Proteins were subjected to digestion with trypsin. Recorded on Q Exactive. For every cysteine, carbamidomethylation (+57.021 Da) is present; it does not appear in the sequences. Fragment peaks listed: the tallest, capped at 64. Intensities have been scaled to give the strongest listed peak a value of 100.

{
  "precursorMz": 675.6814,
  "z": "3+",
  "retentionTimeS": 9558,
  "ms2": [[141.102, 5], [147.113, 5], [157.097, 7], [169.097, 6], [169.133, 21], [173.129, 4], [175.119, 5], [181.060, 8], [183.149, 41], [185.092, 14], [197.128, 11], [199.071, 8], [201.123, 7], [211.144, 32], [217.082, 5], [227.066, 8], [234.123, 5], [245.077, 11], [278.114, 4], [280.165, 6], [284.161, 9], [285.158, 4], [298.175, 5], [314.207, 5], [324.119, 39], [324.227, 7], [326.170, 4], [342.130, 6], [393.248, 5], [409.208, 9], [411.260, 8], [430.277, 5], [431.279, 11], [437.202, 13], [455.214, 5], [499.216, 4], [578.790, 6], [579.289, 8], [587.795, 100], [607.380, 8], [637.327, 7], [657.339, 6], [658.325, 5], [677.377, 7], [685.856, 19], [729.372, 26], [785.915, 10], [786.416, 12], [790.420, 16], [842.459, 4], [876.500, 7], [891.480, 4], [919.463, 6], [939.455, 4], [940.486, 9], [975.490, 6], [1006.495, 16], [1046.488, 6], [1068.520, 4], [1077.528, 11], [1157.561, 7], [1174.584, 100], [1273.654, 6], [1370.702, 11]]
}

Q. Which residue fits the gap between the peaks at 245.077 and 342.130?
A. The gap comes to 97.053. The residue that fits is proline (P), residue mass 97.053.

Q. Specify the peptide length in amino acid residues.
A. Its length is 18 residues.

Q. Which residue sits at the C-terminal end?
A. K, that is, lysine.

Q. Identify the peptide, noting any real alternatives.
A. EDPLLSPVPASENPFREK
Probability: 99%

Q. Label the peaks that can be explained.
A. 1174.584 y10 | 587.795 y10^2+ | 183.149 internal PL-CO | 324.119 b3-H2O | 211.144 internal PL | 729.372 y13^2+ | 169.133 internal PV-CO | 685.856 y12^2+ | 1006.495 y8 | 790.420 y6 | 185.092 internal SP | 437.202 b4-H2O | 786.416 y14^2+ 13C | 1370.702 y12 | 197.128 internal PV | 1077.528 y9 | 245.077 b2 | 785.915 y14^2+ | 284.161 internal SPV | 411.260 internal PLLS | 579.289 y10-H2O^2+ 13C | 227.066 b2-H2O | 607.380 internal PLLSPV | 324.227 internal PLL | 201.123 internal LS | 157.097 internal SP-CO | 1157.561 y10-NH3 | 637.327 y11^2+ | 1273.654 y11 | 578.790 y10-H2O^2+ | 169.097 internal PA | 342.130 b3 | 280.165 internal LSP-H2O | 919.463 y7 | 314.207 internal LLS | 455.214 b4 | 141.102 internal PA-CO | 217.082 a2 | 147.113 y1 | 298.175 internal LSP | 173.129 internal LS-CO | 326.170 internal DPL | 842.459 y15^2+ | 499.216 internal PASEN